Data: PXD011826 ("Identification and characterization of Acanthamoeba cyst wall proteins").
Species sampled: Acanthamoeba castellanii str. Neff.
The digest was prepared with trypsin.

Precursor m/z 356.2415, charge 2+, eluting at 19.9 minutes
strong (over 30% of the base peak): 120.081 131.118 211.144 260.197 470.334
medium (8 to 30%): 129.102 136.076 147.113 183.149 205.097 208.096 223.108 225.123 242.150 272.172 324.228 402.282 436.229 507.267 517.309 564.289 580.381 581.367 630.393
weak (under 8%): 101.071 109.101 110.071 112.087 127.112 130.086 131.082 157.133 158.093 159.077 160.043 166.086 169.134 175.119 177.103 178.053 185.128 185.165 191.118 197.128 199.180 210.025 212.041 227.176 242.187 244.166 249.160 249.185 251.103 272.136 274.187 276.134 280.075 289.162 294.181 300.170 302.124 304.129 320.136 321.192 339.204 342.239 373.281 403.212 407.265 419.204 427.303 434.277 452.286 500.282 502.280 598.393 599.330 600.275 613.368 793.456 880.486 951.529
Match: ALGPLLK
Confidence in the match: low, 45%
Alternative assignments: AIGPLLK (low, 45%)
I/L variants: identical fragment masses.
Neutral mass: 710.468 Da
What each peak is for the leading candidate:
- 129.10: y1-H2O
- 130.09: y1-NH3
- 147.11: y1
- 157.13: a2
- 185.13: b2
- 242.15: b3
- 242.19: y2-H2O
- 260.20: y2
- 321.19: b4-H2O
- 324.23: internal PLL
- 339.20: b4
- 373.28: y3
- 434.28: b5-H2O
- 452.29: b5
- 470.33: y4
Another precursor seems to contribute: LASYLDKVR/3 at m/z 355.54, with y1 175.12, y2 274.19, y3 402.28, y4 517.31, y5 630.39, y6 793.46, y7 880.49, y8 951.53